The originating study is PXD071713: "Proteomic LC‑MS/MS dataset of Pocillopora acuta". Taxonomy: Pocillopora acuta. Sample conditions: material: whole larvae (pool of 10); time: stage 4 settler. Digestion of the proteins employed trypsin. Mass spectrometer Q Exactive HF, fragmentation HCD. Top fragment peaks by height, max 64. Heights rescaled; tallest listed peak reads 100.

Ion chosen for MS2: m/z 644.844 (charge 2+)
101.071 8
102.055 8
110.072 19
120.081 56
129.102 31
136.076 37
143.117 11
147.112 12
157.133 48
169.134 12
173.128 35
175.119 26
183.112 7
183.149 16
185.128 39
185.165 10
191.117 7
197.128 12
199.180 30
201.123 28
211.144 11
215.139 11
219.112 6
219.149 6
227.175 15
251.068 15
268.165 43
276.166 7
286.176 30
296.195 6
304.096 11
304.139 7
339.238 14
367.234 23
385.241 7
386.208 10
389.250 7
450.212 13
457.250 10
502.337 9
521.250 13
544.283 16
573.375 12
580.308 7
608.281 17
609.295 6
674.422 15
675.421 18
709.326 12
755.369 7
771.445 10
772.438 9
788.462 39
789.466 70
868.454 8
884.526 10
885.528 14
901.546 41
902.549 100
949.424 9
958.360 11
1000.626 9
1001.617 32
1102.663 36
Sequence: LLIFFHDMPR (low, 50%) / other (low, 50%)
Peaks accounted for: 120.081 = imm F | 199.180 = a2+ | 175.119 = y1+ | 110.072 = imm H | 227.175 = b2+ | 771.445 = b6+ | 949.424 = y7+
Likely co-fragmented peptide: ALTVLNTALLTR, charge 2, m/z 643.40; its peaks: 185.128 = b2+ | 276.166 = y2+ | 286.176 = b3+ | 385.241 = b4+ | 389.250 = y3+ | 502.337 = y4+ | 573.375 = y5+ | 674.422 = y6+ | 788.462 = y7+ | 901.546 = y8+